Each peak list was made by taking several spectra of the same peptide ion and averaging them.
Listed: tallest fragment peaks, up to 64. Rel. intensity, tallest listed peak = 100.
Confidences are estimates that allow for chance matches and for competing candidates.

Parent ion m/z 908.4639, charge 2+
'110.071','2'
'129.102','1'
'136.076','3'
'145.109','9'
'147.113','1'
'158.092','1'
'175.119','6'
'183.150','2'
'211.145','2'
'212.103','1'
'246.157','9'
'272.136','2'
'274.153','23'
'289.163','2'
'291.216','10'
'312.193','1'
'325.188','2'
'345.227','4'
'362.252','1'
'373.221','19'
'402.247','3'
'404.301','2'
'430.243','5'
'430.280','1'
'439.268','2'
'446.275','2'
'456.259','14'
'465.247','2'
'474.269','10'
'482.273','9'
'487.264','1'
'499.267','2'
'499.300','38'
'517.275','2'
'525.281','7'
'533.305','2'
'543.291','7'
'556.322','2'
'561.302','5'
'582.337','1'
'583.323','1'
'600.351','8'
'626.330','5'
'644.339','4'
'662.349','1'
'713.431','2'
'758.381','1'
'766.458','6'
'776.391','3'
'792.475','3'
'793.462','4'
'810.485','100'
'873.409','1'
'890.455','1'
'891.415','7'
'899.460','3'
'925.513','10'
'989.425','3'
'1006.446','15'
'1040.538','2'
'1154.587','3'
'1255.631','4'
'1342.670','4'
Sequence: (itraq4)-EVTSTNDDPLTPLNR
Assignment confidence: 99%
Alternatives: -
Modifications: an iTRAQ 4-plex tag on the N-terminus
Theoretical neutral mass: 1814.9132 Da
Intensity explained: 86%
Protein match: Thioredoxin 2 (TRX2, Q8IDP4)
Interpreted peaks: y1 (175.119), y2 (289.163), y3 (402.247), y4 (499.300), y5 (600.351), y6 (713.431), y7 (810.485), y8 (925.513), y9 (1040.538), y10 (1154.587), y11 (1255.631), y12 (1342.670), b1 (274.153), b2 (373.221), b3 (474.269), b4 (561.302), b5 (662.349), b6 (776.391), b7 (891.415), b8 (1006.446), y1-NH3 (158.092), y2-NH3 (272.136), y4-NH3 (482.273), y5-H2O (582.337), y5-NH3 (583.323), y7-H2O (792.475), y7-NH3 (793.462), b3-H2O (456.259), b4-H2O (543.291), b5-H2O (644.339), b6-H2O (758.381), b7-H2O (873.409), b8-NH3 (989.425), a1 (246.157), a2 (345.227), a3 (446.275), a4 (533.305), parent-H2O^2 (899.460), internal PL-CO (183.150), internal PL (211.145), internal PLT (312.193), internal PLN (325.188), whole tag (145.109)

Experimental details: Organism: Plasmodium falciparum. Fragmentation = HCD.